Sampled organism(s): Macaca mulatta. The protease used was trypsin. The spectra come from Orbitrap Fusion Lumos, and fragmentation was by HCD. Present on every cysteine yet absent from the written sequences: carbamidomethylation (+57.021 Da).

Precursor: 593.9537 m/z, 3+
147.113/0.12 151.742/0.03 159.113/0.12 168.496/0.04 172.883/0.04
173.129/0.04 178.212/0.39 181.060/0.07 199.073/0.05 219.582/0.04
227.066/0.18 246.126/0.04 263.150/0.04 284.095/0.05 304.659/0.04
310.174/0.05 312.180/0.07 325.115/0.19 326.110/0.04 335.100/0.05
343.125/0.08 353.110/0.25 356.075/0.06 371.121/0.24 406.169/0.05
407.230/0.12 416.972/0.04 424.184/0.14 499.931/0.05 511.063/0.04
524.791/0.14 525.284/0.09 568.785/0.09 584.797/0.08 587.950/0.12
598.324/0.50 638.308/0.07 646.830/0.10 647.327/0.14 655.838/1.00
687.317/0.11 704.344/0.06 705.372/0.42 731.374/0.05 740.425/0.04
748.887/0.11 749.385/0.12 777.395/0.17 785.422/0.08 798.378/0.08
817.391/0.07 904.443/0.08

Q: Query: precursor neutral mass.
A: 1778.839 Da, the result of (m/z minus 1.00728) times 3.

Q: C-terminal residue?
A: K, that is, lysine.

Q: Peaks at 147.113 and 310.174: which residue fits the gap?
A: Peak-to-peak difference 163.061; matches tyrosine (Y), residue mass 163.063.

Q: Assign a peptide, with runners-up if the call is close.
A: [Gln->pyro-Glu]-QDGSVDFGRKWNPYK (99%)

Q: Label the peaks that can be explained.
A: 147.11 (y1) | 199.07 (a2) | 227.07 (b2) | 310.17 (y2) | 343.13 (a4) | 353.11 (b4-18) | 371.12 (b4) | 407.23 (y3) | 524.79 (y8^2) | 587.95 (precursor-18^3) | 598.32 (y9^2) | 646.83 (y10-18^2) | 647.33 (y10-17^2) | 655.84 (y10^2) | 687.32 (b12^2) | 705.37 (y11^2) | 748.89 (y12^2) | 749.39 (y12^2 iso1) | 777.40 (y13^2)

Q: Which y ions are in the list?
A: y1, y2, y3, y8, y9, y10, y11, y12 and y13.

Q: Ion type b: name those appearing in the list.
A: b2, b4 and b12.

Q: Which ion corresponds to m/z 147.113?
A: The ion at m/z 147.113 is y1, corresponding to the last residue (K), charge 1+.